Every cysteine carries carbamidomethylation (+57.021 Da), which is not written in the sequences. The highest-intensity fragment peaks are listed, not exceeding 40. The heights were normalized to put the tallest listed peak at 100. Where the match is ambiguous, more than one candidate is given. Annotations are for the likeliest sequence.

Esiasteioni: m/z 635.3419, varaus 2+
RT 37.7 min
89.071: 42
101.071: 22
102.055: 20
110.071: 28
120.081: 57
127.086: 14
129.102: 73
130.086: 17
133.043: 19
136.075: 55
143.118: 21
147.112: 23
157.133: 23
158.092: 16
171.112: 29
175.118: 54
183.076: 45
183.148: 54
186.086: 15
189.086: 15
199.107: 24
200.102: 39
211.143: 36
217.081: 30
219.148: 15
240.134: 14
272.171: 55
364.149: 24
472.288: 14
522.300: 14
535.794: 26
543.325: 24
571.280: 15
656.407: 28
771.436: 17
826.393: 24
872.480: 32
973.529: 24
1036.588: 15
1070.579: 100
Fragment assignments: 101.071: immonium Q; 158.092: y1-NH3; 175.118: y1; 183.076: b2-NH3; 200.102: b2; 272.171: y2; 472.288: y4; 535.794: y10++; 543.325: y5; 656.407: y6; 771.436: y7; 872.480: y8; 973.529: y9; 1070.579: y10
Best candidate: AQPTTDLASLPR (99%)
Molecular formula: C54H92N16O19
Calculated monoisotopic mass: 1268.6725 Da
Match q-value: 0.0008
Protein match: Uncharacterized protein (PHATRDRAFT_49286, B7GA37)
Residues: 102-113
Species: Phaeodactylum tricornutum
Neutral mass: 1268.669 Da
Termini: one end was not made by the enzyme
Order not fixed by the main ion series: A1-Q2, S9-L10

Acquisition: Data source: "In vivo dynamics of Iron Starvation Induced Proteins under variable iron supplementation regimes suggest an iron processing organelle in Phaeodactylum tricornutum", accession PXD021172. Sample source (organism): Phaeodactylum tricornutum. Experimental condition: material: cells. The digestion used trypsin. Spectra from Q Exactive Plus.